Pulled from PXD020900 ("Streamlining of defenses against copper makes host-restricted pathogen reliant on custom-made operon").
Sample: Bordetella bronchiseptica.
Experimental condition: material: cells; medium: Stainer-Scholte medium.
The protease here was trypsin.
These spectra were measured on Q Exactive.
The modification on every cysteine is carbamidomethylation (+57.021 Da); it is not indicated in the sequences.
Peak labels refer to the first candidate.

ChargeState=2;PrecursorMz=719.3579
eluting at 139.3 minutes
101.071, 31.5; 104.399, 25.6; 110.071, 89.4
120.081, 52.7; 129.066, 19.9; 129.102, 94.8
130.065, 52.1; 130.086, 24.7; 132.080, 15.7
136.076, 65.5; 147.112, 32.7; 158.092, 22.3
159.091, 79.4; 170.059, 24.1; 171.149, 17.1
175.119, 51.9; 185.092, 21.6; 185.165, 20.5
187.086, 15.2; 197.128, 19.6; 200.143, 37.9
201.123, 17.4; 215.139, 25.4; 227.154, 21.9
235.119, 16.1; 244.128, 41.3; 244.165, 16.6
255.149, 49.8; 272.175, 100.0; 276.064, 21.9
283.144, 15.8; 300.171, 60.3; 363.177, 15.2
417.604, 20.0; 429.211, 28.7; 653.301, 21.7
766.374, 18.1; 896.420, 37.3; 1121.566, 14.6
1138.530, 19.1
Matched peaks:
  244.128 y(2) +PQ
  896.420 y(9)
  1138.530 y(11) +EI
  300.171 b(2) +WL
  429.211 b(3) +E
  129.066 y(1)-H2O
  363.177 y(3)-H2O
  272.175 a(2)
  101.071 imm. Q
  110.071 imm. H
  159.091 imm. W
Call: WLEISGSGQVHPQ 75%